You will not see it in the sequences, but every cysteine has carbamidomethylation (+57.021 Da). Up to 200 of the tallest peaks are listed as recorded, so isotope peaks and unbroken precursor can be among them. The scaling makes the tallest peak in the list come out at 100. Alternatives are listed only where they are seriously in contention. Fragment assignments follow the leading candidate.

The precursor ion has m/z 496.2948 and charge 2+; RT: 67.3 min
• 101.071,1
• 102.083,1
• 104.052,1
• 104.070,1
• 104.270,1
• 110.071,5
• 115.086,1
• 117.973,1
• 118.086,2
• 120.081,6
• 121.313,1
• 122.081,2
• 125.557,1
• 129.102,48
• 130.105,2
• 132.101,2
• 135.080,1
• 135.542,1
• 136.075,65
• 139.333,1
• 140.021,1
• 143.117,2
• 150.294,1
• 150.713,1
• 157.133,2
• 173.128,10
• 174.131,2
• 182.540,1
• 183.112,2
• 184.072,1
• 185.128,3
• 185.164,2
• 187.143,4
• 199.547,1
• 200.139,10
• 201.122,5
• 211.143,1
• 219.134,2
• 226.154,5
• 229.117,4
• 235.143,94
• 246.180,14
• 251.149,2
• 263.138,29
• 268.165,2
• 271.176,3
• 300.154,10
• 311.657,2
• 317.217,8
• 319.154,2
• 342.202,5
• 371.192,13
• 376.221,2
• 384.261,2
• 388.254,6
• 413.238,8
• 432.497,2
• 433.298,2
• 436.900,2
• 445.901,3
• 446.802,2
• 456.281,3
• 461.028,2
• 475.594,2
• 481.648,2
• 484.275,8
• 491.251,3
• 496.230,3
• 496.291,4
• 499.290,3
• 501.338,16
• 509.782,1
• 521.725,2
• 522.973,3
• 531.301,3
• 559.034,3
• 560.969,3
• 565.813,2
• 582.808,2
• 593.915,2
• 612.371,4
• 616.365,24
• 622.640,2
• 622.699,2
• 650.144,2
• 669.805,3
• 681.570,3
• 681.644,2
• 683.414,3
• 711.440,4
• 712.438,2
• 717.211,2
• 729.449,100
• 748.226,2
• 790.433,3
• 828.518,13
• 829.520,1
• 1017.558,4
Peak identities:
y7 729.45
a2 235.14
imm Y 136.08
b2 263.14
y6 616.37
y5 501.34
y2 246.18
y8 828.52
int. DLAA 371.19
int. AK 200.14
int. DLA 300.15
y3 317.22
int. LDLA 413.24
y4 388.25
int. LDL 342.20
int. LD-CO 201.12
y7-H2O 711.44
int. LD 229.12
p 2+ 496.29
int. AAK 271.18
int. LA 185.13
b4 491.25
int. LAAK 384.26
int. LA-CO 157.13
b3 376.22
y1 118.09
y7-H2O M+1 712.44
y8 M+1 829.52
Candidate: YVLDLAAKV
Assignment confidence: 0.99
Mods: none
Theoretical neutral mass: 990.5750 Da
Precursor mass error: +0.1 ppm
Intensity explained: 68%
Bonds covered: 8 of 8
Measured neutral mass: 990.575 Da
Order not fixed by the main ion series: none

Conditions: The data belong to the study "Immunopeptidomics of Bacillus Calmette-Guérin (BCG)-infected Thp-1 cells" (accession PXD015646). Conditions of this sample: organism: Homo sapiens infected with Mycobacterium bovis BCG; strain: THP-1; material: macrophage-like cells (PMA-differentiated); treatment: infection with BCG-GFP; extract: HLA class I-bound peptides (W6/32 immunoprecipitation); fraction: pooled even HPLC fractions. The samples were not digested with a protease. Acquired on Orbitrap Fusion Lumos.